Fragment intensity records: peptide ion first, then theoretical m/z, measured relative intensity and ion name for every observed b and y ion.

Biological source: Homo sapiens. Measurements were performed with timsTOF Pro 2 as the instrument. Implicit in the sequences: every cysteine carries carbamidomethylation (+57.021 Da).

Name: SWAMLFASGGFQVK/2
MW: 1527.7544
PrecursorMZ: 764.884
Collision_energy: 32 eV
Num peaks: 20
274.119 58 b2
345.156 79 b3
374.240 19 y3
476.196 52 b4
521.308 37 y4
589.280 100 b5
635.351 74 y6
722.383 44 y7
736.349 28 b6
793.420 59 y8
807.386 33 b7
894.418 29 b8
940.489 39 y9
951.439 11 b9
1053.573 46 y10
1155.529 20 b11
1184.613 3 y11
1255.650 22 y12
1283.588 39 b12
1382.656 17 b13

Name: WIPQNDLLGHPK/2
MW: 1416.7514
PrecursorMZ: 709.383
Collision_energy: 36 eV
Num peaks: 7
381.224 93 y3
438.246 93 y4
551.330 100 y5
779.441 43 y7
893.484 58 y8
1021.543 68 y9
1118.595 85 y10

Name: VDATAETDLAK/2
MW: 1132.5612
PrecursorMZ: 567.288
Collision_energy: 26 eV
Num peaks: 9
215.103 99 b2
458.225 96 b5
547.309 94 y5
587.267 53 b6
676.351 100 y6
747.388 73 y7
848.436 37 y8
919.473 98 y9
1034.500 88 y10

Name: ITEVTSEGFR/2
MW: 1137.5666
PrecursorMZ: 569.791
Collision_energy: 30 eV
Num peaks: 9
344.182 52 b3
379.209 26 y3
443.250 26 b4
508.251 22 y4
595.283 30 y5
696.331 100 y6
795.400 44 y7
924.442 31 y8
1025.490 26 y9

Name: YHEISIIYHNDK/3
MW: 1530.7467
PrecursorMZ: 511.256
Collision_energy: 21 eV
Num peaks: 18
301.130 100 b2
338.656 76 y5++
376.183 65 y3
430.172 65 b3
513.242 97 y4
543.256 63 b4
551.798 39 y9++
616.320 83 y10++
630.288 52 b5
676.305 76 y5
684.849 57 y11++
693.328 86 b11++
743.372 38 b6
789.389 65 y6
856.456 64 b7
989.505 57 y8
1019.520 37 b8
1231.632 50 y10

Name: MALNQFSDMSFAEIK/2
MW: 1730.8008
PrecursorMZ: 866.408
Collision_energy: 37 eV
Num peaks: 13
460.277 54 y4
558.270 73 b5
607.345 81 y5
694.377 62 y6
705.339 100 b6
792.371 11 b7
825.417 41 y7
940.444 41 y8
1027.476 40 y9
1174.545 76 y10
1302.604 5 y11
1416.646 28 y12
1472.618 48 b13

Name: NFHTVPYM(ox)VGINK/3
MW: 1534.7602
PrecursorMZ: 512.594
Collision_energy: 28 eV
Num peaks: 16
261.156 55 y2
300.150 87 b5++
348.677 100 b6++
399.178 76 b3
431.261 82 y4
469.244 69 y8++
500.225 70 b4
530.330 94 y5
599.294 35 b5
677.365 81 y6
696.346 17 b6
840.428 48 y7
859.410 52 b7
937.481 56 y8
1006.445 36 b8
1162.535 26 b10